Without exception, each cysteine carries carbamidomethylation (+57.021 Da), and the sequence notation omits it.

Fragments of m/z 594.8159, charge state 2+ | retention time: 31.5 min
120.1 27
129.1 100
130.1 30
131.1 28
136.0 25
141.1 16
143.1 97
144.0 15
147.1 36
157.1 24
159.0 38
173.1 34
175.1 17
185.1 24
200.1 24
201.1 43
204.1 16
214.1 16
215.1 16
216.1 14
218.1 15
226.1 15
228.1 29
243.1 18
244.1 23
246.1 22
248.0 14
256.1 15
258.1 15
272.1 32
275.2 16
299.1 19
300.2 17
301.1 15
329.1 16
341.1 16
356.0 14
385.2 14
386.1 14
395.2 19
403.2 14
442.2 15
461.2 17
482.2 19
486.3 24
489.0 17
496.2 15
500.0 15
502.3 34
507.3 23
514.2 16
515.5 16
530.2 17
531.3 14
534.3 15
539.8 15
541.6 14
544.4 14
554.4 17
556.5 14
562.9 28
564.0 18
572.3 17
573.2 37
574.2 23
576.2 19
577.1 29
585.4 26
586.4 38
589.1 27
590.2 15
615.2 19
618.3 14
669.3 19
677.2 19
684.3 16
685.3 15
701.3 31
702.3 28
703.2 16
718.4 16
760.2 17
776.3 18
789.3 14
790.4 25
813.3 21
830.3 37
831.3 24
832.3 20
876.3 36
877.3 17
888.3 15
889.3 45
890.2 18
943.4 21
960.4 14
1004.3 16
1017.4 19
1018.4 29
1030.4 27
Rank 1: SASLEQAVQQK, 99%
Calculated mass: 1187.6146 Da
Precursor mass error: +2.2 ppm
Explained intensity: 24%
Bond coverage: 9 of 10
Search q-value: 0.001
Protein's organism: Exaiptasia diaphana
Measured neutral mass: 1187.617 Da
Residues the ladder does not order: S1-A2
Interpreted peaks: 147.1 [y1], 275.2 [y2], 403.2 [y3], 502.3 [y4], 573.2 [y5], 701.3 [y6], 830.3 [y7], 943.4 [y8], 1030.4 [y9], 159.0 [b2], 246.1 [b3], 129.1 [y1-H2O], 385.2 [y3-H2O], 141.1 [b2-H2O], 228.1 [b3-H2O], 341.1 [b4-H2O], 669.3 [b7-H2O], 218.1 [a3], 831.3 [y7 iso1]

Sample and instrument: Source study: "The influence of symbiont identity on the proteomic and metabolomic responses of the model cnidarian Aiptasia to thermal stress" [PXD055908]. The origin of the sample is Exaiptasia diaphana. Recorded for this sample: material: host tissue fraction (symbionts removed). Enzymatic digestion was performed using trypsin. The spectra come from Orbitrap Fusion Lumos, and fragmentation was by HCD. The fragment scans are low resolution (about ±0.5 m/z).